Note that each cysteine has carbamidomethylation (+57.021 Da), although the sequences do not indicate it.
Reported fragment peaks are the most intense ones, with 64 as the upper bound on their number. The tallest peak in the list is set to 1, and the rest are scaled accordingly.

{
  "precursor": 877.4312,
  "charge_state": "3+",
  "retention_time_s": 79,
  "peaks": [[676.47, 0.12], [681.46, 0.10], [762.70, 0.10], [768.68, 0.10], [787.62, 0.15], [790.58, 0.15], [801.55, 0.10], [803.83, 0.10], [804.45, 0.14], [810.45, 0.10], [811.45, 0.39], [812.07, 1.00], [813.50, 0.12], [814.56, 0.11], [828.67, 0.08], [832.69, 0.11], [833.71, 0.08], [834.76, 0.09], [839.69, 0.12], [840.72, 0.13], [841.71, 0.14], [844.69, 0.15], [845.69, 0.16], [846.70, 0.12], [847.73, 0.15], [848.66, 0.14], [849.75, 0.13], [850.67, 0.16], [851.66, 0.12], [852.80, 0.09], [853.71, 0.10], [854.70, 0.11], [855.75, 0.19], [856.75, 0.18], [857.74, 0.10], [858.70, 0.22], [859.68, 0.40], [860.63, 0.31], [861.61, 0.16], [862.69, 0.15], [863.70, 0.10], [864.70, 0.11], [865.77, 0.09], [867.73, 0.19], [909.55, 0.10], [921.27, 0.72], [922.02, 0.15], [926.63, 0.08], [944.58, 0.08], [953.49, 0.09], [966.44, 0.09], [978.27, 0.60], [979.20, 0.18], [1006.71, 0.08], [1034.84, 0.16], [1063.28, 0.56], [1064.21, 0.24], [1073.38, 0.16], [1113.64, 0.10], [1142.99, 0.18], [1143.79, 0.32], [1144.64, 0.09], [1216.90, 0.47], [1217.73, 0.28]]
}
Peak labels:
909.55 → y8
1113.64 → y10 +GF
787.62 → y15++
921.27 → y18++ +PGL
978.27 → y19++ +N
1034.84 → y20++ +I
1063.28 → y21++ +G
1142.99 → y22++ +C
1216.90 → y23++ +F
811.45 → y23+++
676.47 → b6
944.58 → b9 +NPG
Proposed peptide: VVFCGINPGLSSANTGFPFAHPANR
Confidence in the match: near certain
Modified residues: only the fixed ones
Formula: C118H176N34O33S
Calculated mass: 2629.2860 Da
Mass error: -5.4 ppm
Share of listed intensity explained: 31%
Cleavages seen: 10 of 24
Order taken from the database: P8-G9, S11-T15, G16-F17, P18-R25

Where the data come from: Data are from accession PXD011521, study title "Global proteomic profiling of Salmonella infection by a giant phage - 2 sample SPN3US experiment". The study profiles the proteome of Salmonella enterica serovar Typhimurium cells infected with the giant phage SPN3US. It compares them with an uninfected culture at 20 minutes post infection. Each sample's gel lane was cut into six slices that were analysed separately. Peptides were generated by digestion with trypsin. The measurements were made on LTQ Orbitrap Velos. Fragment tolerance: 0.5 m/z.